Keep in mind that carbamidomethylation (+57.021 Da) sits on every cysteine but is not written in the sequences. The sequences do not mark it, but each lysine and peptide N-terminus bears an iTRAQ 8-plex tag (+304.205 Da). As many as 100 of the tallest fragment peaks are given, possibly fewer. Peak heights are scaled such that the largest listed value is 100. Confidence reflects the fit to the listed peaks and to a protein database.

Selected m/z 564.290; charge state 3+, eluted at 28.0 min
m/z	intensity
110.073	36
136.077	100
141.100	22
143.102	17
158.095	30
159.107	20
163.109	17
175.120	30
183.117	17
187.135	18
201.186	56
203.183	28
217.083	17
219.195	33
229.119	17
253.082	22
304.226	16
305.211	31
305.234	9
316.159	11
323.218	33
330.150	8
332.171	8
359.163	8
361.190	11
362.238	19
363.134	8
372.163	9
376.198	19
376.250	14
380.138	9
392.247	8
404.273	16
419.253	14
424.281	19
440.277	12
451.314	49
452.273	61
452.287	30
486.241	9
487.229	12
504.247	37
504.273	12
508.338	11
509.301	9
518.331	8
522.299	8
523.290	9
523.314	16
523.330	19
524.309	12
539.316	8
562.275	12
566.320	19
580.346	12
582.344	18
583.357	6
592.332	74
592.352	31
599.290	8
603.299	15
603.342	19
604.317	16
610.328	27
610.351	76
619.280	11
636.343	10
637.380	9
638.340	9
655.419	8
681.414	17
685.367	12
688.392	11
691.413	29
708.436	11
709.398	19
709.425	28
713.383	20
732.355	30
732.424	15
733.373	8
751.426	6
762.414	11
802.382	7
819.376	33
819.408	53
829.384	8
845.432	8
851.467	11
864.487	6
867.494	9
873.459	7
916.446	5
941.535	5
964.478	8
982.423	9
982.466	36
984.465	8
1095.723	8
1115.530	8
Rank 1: FASVYSEVQNSR (prob. 0.99)
Modifications: only the fixed ones; Elemental formula: C67[13C]7H115N20[15N]O24; Calculated monoisotopic mass: 1689.8629 Da; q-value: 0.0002; Precursor neutral mass: 1689.848 Da; Order not shown by the fragments: E7-V8, N10-S11
Explained peaks: {"Y immonium": 136.077, "b3": 610.351, "b3-H2O": 592.332, "y7": 819.408, "y4": 504.247, "y8": 982.466, "y6": 732.355, "b1": 452.287, "y1-NH3": 158.095, "y1": 175.120, "b4-H2O": 691.413, "b4": 709.425, "y3": 376.198, "a1": 424.281, "a3": 582.344, "b2": 523.314, "y4-NH3": 487.229, "y4-H2O": 486.241, "y3-NH3": 359.163, "y7-NH3": 802.382}

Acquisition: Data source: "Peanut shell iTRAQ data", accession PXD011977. This one is from Arachis hypogaea. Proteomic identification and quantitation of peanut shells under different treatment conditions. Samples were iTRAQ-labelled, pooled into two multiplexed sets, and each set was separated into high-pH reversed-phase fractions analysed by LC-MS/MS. The sample: run type: fraction series; material: shell; extract: high-pH reversed-phase peptide fraction; itraq channels: mixed treatment conditions. Protease for the digest: trypsin. The spectra were recorded on TripleTOF 5600.